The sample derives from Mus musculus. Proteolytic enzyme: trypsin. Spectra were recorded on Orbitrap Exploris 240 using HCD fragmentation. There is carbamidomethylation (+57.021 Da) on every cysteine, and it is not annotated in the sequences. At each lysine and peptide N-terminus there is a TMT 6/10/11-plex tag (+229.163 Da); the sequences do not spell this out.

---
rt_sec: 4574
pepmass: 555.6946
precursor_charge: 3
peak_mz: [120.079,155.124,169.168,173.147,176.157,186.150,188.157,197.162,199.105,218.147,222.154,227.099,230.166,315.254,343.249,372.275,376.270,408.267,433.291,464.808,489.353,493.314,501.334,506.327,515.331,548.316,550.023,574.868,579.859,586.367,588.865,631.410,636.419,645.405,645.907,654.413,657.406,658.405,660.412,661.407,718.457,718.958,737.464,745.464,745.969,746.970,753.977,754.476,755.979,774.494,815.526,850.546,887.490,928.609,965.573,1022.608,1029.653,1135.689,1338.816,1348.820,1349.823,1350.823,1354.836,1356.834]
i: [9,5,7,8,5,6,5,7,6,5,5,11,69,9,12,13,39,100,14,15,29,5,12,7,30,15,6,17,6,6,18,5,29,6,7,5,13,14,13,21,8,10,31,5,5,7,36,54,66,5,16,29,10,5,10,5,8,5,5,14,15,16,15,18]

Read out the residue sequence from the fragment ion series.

Precursor m/z 555.6946, charge 3+, neutral mass 1664.062 Da.

y series from the C-terminal end, starting value H2O + H+ (19.018):
y1 376.270: +357.252 = K(+229.16)
y2 489.353: +113.083 = L/I
y3 636.419: +147.066 = F
y4 737.464: +101.045 = T
y5 850.546: +113.082 = L/I
y6 965.573: +115.027 = D
Remainder from the last y ion to MH+: 699.50 = possibly K(+229.16) + L/I, after taking off the terminal +229.16 (order not shown)

b series | from N-terminus | start H+ (1.007):
b1 343.249: +342.242 = L/I with the terminal +229.16
b3 815.526: +472.277 = possibly D + K(+229.16) (order not shown)
b4 928.609: +113.083 = L/I
b5 1029.653: +101.044 = T
Subtract the last b ion from the whole peptide (MH+, less water): 617.41 = a gap (residues unknown)

Joining the ladders at b 343.249 and y 965.573: 357.25 = K(+229.16)

Matched to LKDLTFLK, 1664.085 Da calc. Note that the steps do not separate L from I.

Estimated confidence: high, 99%
Labelled peaks: 120.079 [imm. F], 230.166 [tag ion], 315.254 [a1], 343.249 [b1], 376.270 [y1], 408.267 [b3^2], 464.808 [b4^2], 489.353 [y2], 506.327 [b5-H2O^2], 515.331 [b5^2], 550.023 [p-NH3^3], 579.859 [b6-H2O^2], 586.367 [int KDL], 588.865 [b6^2], 636.419 [y3], 645.405 [b7^2], 645.907 [b7^2 M+1], 737.464 [y4], 815.526 [b3], 850.546 [y5], 928.609 [b4], 965.573 [y6], 1029.653 [b5]